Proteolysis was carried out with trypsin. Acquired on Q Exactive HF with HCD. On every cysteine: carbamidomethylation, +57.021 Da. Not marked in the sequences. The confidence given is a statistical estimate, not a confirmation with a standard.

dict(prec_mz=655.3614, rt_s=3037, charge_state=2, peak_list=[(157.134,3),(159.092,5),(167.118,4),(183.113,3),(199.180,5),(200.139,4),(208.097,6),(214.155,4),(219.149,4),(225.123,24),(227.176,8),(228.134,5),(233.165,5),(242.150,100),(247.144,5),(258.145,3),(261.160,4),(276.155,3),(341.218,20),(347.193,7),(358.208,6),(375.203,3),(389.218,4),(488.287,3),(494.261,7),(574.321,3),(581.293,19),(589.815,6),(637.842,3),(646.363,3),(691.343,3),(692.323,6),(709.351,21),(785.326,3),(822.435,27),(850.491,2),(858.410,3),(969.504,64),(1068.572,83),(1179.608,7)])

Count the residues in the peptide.
Residue count: 11.

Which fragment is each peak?
QV-CO internal: 200.14
a2: 214.16
VF-CO internal: 219.15
b2-NH3: 225.12
QV internal: 228.13
FL-CO internal: 233.17
b2: 242.15
VF internal: 247.14
y2-H2O: 258.15
FL internal: 261.16
y2: 276.16
b3: 341.22
y3: 347.19
QVF internal: 375.20
FLQ internal: 389.22
b4: 488.29
y4: 494.26
y5: 581.29
y10-H2O²⁺: 589.82
y6-H2O: 691.34
y6-NH3: 692.32
y6: 709.35
y7: 822.44
y8: 969.50
y9: 1068.57
y10-NH3: 1179.61

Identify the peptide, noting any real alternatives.
- LQVFLQSFAEK - confident

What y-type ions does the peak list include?
y2, y3, y4, y5, y6, y7, y8 and y9.

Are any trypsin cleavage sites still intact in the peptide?
No missed sites.

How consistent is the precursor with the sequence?
Expected m/z 655.3612; deviation +0.4 ppm.